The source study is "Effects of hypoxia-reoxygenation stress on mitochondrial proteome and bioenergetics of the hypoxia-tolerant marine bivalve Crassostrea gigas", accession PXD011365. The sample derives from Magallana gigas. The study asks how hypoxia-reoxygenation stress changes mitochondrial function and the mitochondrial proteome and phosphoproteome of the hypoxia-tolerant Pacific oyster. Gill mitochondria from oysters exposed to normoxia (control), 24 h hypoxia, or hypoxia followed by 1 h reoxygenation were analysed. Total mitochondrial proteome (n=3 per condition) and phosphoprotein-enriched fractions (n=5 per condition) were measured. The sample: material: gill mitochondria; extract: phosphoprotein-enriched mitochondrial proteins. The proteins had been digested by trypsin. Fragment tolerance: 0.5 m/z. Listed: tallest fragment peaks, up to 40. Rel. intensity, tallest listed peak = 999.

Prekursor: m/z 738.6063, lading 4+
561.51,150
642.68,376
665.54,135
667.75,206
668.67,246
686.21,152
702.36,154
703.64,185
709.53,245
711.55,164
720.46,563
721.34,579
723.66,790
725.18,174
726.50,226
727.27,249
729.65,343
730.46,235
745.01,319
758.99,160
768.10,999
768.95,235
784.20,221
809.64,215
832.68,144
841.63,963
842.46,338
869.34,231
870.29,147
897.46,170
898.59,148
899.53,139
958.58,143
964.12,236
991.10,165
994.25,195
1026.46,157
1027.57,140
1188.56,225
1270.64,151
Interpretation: AEVEQQVLEDEFAENPLSSFHTLYR
Probability: 90%
Molecular formula: C131H195N33O45; Theoretical neutral mass: 2950.3985 Da; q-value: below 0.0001; Order taken from the database: A1-V7, D10-E11, N15-R25
Peak annotations:
y(14)+++	561.51
y(16)+++	642.68
b(12)++	709.53
y(18)+++ or y(12)-H2O++	723.66
b(13)++	745.01
y(13)-H2O++	758.99
y(13)++	768.10
b(7)+	784.20
b(14)++	809.64
y(14)++	841.63
b(8)+	897.46
b(9)+	1026.46
b(11)+	1270.64